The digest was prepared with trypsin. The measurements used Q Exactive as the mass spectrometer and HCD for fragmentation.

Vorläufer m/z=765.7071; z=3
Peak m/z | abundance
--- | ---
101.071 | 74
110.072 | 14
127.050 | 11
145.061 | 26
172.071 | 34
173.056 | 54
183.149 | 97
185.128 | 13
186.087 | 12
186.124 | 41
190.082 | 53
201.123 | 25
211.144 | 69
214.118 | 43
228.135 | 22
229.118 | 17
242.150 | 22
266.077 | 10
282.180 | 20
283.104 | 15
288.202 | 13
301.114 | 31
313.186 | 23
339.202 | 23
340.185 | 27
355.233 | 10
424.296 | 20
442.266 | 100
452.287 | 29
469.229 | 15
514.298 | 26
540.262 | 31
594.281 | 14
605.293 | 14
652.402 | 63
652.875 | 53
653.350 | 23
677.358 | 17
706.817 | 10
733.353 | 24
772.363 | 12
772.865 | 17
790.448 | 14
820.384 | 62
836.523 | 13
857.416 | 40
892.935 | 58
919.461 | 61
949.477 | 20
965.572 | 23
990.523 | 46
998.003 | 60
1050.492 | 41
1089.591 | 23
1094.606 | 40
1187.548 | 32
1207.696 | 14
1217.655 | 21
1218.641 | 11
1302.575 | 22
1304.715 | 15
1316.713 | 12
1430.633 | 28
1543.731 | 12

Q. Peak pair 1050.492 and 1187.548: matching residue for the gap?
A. The gap amounts to 137.056; the matching residue is histidine (H) at residue mass 137.059.

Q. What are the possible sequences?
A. DGQPLAGLIQDHMVSGASMTTR[Label:13C(6)15N(4)] (99%)

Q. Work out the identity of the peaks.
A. Q immonium (101.071) | y8+ (820.384) | y9+ (919.461) | y19++ (998.003) | y17++ (892.935) | b2+ (173.056) | y10+ (1050.492) | y16++ (857.416) | y11+ (1187.548) | b3+ (301.114) | internal PLAGL (452.287) | y13+ (1430.633) | a2+ (145.061) | y7+ (733.353) | internal QPL (339.202) | y12+ (1302.575) | internal LAG (242.150) | y18++ (949.477) | internal PLA (282.180) | y14++ isotope (772.865) | b3-H2O+ (283.104) | H immonium (110.072) | y11++ (594.281) | y5+ (605.293) | y1+ (185.128) | y14++ (772.363) | y14+ (1543.731) | y13-H2O++ (706.817) | internal LIQ (355.233)

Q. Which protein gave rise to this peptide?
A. DNA-directed RNA polymerase I subunit RPA1 (POLR1A, O95602), residues 623 to 644.